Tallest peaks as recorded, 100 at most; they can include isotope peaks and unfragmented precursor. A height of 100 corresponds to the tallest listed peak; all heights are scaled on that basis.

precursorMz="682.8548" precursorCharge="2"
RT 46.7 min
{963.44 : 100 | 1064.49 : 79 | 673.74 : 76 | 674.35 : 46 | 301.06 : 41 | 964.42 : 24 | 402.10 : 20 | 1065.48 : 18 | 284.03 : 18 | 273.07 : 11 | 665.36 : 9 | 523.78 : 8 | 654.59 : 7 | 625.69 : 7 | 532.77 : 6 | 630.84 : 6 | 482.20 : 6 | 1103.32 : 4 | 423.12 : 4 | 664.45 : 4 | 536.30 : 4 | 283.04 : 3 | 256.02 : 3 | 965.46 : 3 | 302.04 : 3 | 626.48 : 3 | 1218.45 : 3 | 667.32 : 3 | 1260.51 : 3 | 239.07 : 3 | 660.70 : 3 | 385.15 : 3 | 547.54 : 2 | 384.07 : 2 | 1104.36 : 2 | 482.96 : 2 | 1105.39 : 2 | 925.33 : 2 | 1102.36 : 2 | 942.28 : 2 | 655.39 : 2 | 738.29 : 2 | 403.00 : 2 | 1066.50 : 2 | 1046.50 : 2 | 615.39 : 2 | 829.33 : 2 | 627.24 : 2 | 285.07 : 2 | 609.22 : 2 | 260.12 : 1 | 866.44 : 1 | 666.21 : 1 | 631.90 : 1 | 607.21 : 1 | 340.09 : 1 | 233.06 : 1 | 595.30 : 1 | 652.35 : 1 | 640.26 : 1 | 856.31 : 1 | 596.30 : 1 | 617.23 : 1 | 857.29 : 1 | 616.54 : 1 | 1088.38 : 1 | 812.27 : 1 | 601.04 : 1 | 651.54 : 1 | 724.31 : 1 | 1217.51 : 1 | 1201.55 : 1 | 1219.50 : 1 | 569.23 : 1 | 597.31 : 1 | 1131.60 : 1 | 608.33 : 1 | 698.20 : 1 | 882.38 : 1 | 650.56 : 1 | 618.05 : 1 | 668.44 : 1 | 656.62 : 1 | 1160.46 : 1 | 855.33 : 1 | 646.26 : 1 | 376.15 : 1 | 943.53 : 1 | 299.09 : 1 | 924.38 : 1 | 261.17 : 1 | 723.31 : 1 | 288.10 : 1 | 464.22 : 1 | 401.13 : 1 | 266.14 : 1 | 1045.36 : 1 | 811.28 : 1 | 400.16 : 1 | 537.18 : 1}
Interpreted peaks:
423.12	y3
536.30	y4
667.32	y5
963.44	y8
1064.49	y9
532.77	y9(2+)
625.69	y10(2+)
301.06	b2
402.10	b3
942.28	b8
1218.45	b10
523.78	y9-18(2+)
283.04	b2-18
284.03	b2-17
384.07	b3-18
385.15	b3-17
925.33	b8-17
273.07	a2
673.74	parent-18(2+)
403.00	b3 M+1
537.18	y4 M+1
668.44	y5 M+1
964.42	y8 M+1
1065.48	y9 M+1
1219.50	b10 M+1
Putative peptide: NWTPQAMLYLK (0.99)
Mods: none; Elemental formula: C64H97N15O16S; Precursor mass error: -0.6 ppm; Bonds covered: 7 of 10

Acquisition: Fragmentation was carried out by CID, with Orbitrap Fusion ETD as the instrument. Fragment tolerance: 0.5 m/z. These are synthetic peptides, not a digest.